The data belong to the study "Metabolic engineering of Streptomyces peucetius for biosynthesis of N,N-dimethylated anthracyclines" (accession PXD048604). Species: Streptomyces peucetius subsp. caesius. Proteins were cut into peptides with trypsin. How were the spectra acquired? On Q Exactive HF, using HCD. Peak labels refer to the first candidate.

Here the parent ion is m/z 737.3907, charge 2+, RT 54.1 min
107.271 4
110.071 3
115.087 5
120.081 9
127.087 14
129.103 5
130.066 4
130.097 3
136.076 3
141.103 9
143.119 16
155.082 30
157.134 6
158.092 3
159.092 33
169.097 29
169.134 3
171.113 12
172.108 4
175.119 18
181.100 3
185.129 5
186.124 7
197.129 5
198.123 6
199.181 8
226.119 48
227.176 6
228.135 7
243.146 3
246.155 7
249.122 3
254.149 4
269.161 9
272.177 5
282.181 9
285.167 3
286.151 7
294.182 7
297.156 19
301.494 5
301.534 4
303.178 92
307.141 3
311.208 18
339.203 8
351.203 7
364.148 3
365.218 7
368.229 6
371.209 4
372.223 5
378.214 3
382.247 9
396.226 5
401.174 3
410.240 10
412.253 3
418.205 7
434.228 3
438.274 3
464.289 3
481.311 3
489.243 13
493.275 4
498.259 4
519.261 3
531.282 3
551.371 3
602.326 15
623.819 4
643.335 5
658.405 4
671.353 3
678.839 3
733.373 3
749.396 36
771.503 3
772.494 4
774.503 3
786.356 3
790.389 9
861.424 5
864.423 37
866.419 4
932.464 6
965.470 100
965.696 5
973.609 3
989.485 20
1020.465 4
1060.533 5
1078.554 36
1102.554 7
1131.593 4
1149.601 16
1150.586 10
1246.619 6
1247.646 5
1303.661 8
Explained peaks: 175.119 y1 +R, 303.178 y2 +Q, 418.205 y3 +D, 489.243 y4 +A, 602.326 y5 +L, 749.396 y6 +F, 864.423 y7 +D, 965.470 y8 +T, 1078.554 y9 +L, 1149.601 y10 +A, 623.819 y11(2+) +P, 1303.661 y12 +G, 171.113 b2 +VA, 228.135 b3 +G, 396.226 b5 +PA, 158.092 y1-NH3, 285.167 y2-H2O, 286.151 y2-NH3, 401.174 y3-NH3, 1060.533 y9-H2O, 1131.593 y10-H2O, 643.335 y12-H2O(2+), 378.214 b5-H2O, 143.119 a2, 368.229 a5, 127.087 internal GP-CO, 141.103 internal PA-CO, 155.082 internal GP, 157.134 internal AL-CO, 169.097 internal PA, 185.129 internal AL, 226.119 internal AGP, 282.181 internal PAL, 297.156 internal AGPA, 339.203 internal GPAL, 364.148 internal TDF, 498.259 internal PALTD, 120.081 imm(F)
Leading candidate: VAGPALTDFLADQR 99%
Modified residues: none
Calculated mass: 1472.7623 Da
Precursor mass error: +3.1 ppm
Share of listed intensity explained: 65%
Bond coverage: 12 of 13
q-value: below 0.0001
From protein: Amino acid adenylation domain-containing protein (OGH68_30815, A0ABY6IFC3)
Species: Streptomyces peucetius
Order taken from the database: V1-A2